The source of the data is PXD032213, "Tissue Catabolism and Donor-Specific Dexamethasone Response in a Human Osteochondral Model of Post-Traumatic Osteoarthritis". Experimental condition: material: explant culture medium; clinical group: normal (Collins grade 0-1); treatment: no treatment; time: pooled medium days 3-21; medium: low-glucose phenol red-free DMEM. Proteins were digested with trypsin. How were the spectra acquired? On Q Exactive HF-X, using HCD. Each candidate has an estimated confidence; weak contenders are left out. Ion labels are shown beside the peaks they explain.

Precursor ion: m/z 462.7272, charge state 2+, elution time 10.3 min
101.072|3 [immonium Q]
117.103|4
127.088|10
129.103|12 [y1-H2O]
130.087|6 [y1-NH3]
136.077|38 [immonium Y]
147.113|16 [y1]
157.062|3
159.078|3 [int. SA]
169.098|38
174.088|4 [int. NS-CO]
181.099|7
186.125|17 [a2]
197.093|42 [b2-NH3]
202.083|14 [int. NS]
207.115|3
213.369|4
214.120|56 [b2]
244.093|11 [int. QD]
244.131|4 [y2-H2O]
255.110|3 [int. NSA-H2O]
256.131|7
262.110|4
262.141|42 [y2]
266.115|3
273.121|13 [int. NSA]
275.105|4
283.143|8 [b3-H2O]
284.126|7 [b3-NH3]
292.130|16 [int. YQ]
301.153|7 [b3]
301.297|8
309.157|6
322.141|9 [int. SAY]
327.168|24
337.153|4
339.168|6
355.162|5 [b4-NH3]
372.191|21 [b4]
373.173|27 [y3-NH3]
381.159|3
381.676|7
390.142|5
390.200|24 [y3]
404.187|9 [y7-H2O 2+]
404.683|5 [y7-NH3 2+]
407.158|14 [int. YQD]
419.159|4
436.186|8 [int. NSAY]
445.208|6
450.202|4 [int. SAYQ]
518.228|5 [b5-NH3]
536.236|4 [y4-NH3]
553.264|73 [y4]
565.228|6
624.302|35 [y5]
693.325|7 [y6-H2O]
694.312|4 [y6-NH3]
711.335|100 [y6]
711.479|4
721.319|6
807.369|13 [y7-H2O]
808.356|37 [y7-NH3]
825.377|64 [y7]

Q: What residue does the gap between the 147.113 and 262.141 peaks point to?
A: The separation is 115.028, consistent with aspartate (D) at residue mass 115.027.

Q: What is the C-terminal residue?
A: Lysine, written K.

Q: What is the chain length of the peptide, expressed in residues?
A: Residues: 8.

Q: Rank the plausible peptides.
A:
1) VNSAYQDK [near certain]

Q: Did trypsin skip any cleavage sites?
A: The peptide contains none.

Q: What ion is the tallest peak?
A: That's y6 at m/z 711.335, in other words the last 6 residues (SAYQDK), charge 1+.

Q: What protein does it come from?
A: Aggrecan core protein (ACAN, P16112), residues 96 to 103.